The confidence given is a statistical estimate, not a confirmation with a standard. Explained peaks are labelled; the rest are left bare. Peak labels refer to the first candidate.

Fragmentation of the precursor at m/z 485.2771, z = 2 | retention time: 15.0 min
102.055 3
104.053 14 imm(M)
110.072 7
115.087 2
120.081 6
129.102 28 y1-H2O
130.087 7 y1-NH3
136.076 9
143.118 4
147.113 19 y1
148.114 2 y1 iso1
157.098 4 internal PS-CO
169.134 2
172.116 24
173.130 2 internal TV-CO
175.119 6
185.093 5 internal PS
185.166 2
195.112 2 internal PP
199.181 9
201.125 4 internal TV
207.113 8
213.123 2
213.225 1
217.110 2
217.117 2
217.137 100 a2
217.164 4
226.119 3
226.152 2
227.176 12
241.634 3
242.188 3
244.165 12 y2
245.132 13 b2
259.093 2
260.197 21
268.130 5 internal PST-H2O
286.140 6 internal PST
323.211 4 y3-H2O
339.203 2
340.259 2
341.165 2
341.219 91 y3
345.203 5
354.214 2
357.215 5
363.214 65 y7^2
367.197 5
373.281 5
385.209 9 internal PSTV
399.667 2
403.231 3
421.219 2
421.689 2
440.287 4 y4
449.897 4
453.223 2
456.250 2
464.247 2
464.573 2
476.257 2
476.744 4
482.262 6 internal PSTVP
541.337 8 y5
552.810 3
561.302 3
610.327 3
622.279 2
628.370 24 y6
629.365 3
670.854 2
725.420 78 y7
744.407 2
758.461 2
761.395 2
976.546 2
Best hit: MIPSTVPPK 0.99
Modified residues: none
Molecular formula: C44H76N10O12S
Mass error: +3.3 ppm
Share of listed intensity explained: 70%
Bonds covered: 7 of 8
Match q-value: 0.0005
Taxon: Methanococcus maripaludis

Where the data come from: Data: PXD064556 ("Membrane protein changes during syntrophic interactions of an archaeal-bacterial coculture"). The study's record names Nitratidesulfovibrio vulgaris str. Hildenborough and Methanococcus maripaludis S2. Sample conditions: treatment: monoculture; material: whole cells; medium: CCMA medium, anaerobic, 37 °C; time: stationary phase. The digest was prepared with trypsin. Which instrument and fragmentation? Orbitrap Exploris 480 and HCD.